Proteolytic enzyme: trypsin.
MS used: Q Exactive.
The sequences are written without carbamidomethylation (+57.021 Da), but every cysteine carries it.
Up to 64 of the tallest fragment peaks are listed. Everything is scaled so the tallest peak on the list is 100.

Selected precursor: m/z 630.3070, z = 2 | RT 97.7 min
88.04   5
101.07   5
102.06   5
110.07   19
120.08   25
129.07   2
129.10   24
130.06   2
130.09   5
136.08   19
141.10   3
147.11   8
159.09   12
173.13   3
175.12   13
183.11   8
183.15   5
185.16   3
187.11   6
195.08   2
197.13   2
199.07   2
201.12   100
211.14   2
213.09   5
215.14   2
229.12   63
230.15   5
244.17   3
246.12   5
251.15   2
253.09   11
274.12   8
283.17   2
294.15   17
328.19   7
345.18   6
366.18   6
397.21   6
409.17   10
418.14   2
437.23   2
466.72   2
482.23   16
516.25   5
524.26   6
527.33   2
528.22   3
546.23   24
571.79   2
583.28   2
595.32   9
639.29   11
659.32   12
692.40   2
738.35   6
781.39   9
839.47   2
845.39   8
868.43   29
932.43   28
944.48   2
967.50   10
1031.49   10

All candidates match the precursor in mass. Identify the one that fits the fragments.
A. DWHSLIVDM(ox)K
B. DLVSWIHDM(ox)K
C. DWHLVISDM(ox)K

(B)
Matched b and y ions: 4 for A, 12 for B and 3 for C.

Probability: 0.99
Peaks accounted for: 88.04: a1; 110.07: immonium H; 129.10: y1-H2O; 130.09: y1-NH3; 147.11: y1; 159.09: immonium W; 187.11: VS internal; 201.12: a2; 229.12: b2; 230.15: y2-CH4SO; 246.12: SW-CO internal; 251.15: IH internal; 253.09: HD internal; 274.12: SW internal; 294.15: y2; 328.19: b3; 345.18: y3-CH4SO; 366.18: IHD internal; 397.21: b4-H2O; 409.17: y3; 437.23: WIH internal; 466.72: y7++; 482.23: y4-CH4SO; 516.25: y8++; 524.26: SWIH internal; 528.22: y4-H2O; 546.23: y4; 595.32: y5-CH4SO; 659.32: y5; 781.39: y6-CH4SO; 845.39: y6; 868.43: y7-CH4SO; 932.43: y7; 967.50: y8-CH4SO; 1031.49: y8